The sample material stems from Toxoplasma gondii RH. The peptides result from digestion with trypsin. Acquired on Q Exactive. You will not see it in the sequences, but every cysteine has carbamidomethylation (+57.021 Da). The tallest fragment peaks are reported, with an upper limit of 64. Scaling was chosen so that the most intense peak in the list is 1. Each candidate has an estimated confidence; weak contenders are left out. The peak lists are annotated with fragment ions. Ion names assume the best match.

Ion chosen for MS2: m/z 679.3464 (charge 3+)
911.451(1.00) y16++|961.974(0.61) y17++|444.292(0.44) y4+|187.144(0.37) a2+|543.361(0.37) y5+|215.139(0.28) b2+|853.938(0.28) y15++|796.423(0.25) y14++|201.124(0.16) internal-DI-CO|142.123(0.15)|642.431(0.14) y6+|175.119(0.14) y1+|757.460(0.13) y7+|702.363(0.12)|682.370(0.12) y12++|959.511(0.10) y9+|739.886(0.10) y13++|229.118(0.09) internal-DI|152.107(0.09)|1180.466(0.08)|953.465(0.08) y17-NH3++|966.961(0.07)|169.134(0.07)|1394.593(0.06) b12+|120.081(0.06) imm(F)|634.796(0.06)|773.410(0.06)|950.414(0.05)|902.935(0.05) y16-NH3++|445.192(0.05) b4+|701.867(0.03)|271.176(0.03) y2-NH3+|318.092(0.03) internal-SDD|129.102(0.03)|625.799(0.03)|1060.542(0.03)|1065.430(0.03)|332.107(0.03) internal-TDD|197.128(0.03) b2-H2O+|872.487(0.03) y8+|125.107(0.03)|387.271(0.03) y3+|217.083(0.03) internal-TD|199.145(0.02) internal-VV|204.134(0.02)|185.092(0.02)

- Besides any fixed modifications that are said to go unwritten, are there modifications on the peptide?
  No reportable modification.

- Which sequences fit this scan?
  1. LTDDIDRFTSDDVVGVLR (confidence 99%)

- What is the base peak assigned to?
  Ion y16++ is the peak at m/z 911.451: the last 16 residues (DDIDRFTSDDVVGVLR), charge 2+.

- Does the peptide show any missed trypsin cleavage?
  1: after R7.

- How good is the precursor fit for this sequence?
  Against the calculated m/z of 679.3480, the error is -2.4 ppm.